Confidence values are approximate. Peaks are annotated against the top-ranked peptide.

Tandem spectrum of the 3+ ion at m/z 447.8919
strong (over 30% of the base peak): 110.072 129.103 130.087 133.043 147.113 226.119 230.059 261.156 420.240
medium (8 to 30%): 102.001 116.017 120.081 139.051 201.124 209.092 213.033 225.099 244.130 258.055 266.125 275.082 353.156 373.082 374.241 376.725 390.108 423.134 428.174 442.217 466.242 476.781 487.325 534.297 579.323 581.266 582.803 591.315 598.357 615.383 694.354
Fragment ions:
ion	m/z
y1	147.11
y2	261.16
y3	374.24
y4	487.33
y5	615.38
y6²⁺	376.73
y7²⁺	420.24
y8²⁺	476.78
y9²⁺	534.30
y10²⁺	591.32
b2	275.08
b3	390.11
b7²⁺	428.17
y1-H2O	129.10
y1-NH3	130.09
y2-NH3	244.13
y5-NH3	598.36
y10-NH3²⁺	582.80
b2-NH3	258.06
b3-NH3	373.08
a1	133.04
precursor-NH3³⁺	442.22
int. LS	201.12
int. SH	225.10
int. HQ	266.13
int. SHQ	353.16
int. LSHQ	466.24
immonium H	110.07
Candidates:
- C[+57.0215]NDLSHQILNK [high]
Modifications: carbamidomethylation on C1
Elemental formula: C55H92N18O19S
Mass error: +2.4 ppm
Share of listed intensity explained: 78%
Bond coverage: 10 of 10
Neutral mass: 1340.654 Da

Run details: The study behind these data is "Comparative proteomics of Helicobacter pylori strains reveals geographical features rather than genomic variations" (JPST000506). Conditions of this sample: organism: Helicobacter pylori. The proteins were cleaved with trypsin.